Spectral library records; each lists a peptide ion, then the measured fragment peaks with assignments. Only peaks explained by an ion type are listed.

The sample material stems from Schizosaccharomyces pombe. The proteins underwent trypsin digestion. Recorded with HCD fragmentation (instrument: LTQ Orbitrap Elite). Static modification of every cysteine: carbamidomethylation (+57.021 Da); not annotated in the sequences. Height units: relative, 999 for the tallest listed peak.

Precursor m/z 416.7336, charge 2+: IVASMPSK
147.112[13] (y1)
185.165[581] (a2)
213.160[248] (b2)
284.198[16] (b3)
313.186[21] (y3-H2O)
331.197[207] (y3)
360.191[19] (y7^2)
462.238[32] (y4)
549.269[96] (y5)
602.297[34] (y6-H2O)
620.306[999] (y6)
701.362[11] (y7-H2O)
719.375[324] (y7)
Confidence in the match: 0.99

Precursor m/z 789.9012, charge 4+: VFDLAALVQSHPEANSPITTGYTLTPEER
120.081[216] (F immonium)
136.075[346] (Y immonium)
219.149[737] (a2)
247.144[369] (b2)
304.162[103] (y2)
362.170[792] (b3)
447.221[118] (int FDLA)
475.257[206] (b4)
530.255[883] (y4)
546.293[314] (b5)
575.283[114] (y10-NH3^2)
617.330[246] (b6)
631.304[999] (y5)
730.406[138] (b7)
744.391[623] (y6)
827.416[134] (y7-H2O)
831.413[129] (b16-H2O^2)
840.425[209] (b16^2)
845.435[740] (y7)
1008.499[397] (y8)
1047.505[160] (y9-H2O)
1065.515[494] (y9)
1066.030[108] (b21-H2O^2)
1148.545[127] (y10-H2O)
1166.555[163] (y10)
1267.610[201] (y11)
Confidence in the match: 0.99